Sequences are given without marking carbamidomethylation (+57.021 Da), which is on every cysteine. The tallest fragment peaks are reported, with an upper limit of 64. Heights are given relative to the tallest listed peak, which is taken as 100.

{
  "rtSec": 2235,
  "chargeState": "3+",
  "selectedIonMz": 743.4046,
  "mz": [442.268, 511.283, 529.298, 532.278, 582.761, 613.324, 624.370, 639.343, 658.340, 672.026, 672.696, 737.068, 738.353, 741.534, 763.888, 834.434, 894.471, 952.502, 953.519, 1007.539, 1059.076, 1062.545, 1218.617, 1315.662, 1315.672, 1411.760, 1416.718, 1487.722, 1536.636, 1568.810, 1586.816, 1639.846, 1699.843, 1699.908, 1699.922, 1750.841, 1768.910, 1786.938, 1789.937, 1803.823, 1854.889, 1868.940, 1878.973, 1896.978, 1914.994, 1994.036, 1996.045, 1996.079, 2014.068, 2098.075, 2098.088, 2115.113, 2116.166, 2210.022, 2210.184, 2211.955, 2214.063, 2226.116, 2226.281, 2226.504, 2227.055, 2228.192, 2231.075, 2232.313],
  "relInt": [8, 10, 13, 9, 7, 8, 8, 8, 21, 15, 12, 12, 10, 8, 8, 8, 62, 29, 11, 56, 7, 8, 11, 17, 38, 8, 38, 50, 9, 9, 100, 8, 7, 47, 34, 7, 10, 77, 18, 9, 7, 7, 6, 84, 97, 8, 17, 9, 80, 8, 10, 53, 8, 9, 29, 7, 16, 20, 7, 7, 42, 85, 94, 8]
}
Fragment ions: 442.268 -> b4+ | 511.283 -> b5-H2O+ | 529.298 -> b5+ | 532.278 -> y9-H2O++ | 613.324 -> y5+ | 624.370 -> b6-H2O+ | 658.340 -> y11++ | 672.026 -> y18+++ | 952.502 -> y8+ | 1007.539 -> y18++ | 1218.617 -> y10+ | 1315.662 -> y11+ | 1416.718 -> y12+ | 1568.810 -> y14-H2O+ | 1586.816 -> y14+ | 1699.908 -> y15+ | 1768.910 -> y16-H2O+ | 1786.938 -> y16+ | 1896.978 -> y17-H2O+ | 1914.994 -> y17+ | 1996.045 -> y18-H2O+ | 2014.068 -> y18+ | 2098.075 -> y19-NH3+ | 2115.113 -> y19+ | 2228.192 -> p+
Proposed sequence: ITVQSIGLTPHEPLESHIEK (confidence 0.99)
Modified residues: none
Monoisotopic mass: 2227.1848 Da
Bonds covered: 11 of 19
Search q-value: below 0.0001
Species: Chryseobacterium nematophagum
Measured neutral mass: 2227.192 Da

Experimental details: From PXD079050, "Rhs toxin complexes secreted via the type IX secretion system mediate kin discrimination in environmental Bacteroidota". organism=Chryseobacterium nematophagum. The sample: material: culture supernatant (secreted proteins); time: overnight culture; extract: TCA precipitation. The peptides come from proteins digested with trypsin. The experiment used timsTOF HT as its mass spectrometer.